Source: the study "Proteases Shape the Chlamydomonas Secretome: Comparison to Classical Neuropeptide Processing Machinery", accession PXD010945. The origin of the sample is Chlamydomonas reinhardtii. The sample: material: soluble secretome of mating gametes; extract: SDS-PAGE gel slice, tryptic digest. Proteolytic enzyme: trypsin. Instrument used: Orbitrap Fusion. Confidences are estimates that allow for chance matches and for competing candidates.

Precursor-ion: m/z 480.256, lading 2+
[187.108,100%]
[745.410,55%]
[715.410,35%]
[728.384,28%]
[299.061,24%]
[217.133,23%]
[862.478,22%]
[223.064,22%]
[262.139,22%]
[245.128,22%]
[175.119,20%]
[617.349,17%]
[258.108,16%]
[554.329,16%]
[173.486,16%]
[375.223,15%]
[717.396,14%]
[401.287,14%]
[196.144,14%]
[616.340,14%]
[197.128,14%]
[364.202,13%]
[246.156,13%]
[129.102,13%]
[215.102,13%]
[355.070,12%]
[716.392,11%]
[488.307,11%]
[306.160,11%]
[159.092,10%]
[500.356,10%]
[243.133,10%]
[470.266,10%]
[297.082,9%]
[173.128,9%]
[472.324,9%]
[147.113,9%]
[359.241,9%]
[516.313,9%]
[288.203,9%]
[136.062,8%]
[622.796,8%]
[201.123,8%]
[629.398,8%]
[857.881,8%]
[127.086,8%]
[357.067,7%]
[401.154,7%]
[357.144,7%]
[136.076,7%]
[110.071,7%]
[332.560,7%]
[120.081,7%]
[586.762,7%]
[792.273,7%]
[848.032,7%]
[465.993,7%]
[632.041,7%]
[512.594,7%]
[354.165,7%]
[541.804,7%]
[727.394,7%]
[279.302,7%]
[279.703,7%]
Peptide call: DVQELLDK 0.99
PTMs: none
Calculated monoisotopic mass: 958.4971 Da
Intensity explained: 34%
Backbone bonds with an ion: 6 of 7
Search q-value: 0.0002
From protein: V-type proton ATPase subunit (CHLRE_03g176250v5, A8IDY0)
Neutral mass: 958.497 Da
Labelled peaks: y1-H2O+ = 129.102, y1+ = 147.113, a2+ = 187.108, b2+ = 215.102, y2+ = 262.139, y6-H2O++ = 364.202, y3+ = 375.223, y4+ = 488.307, y5+ = 617.349, y6-H2O+ = 727.394, y6-NH3+ = 728.384, y6+ = 745.410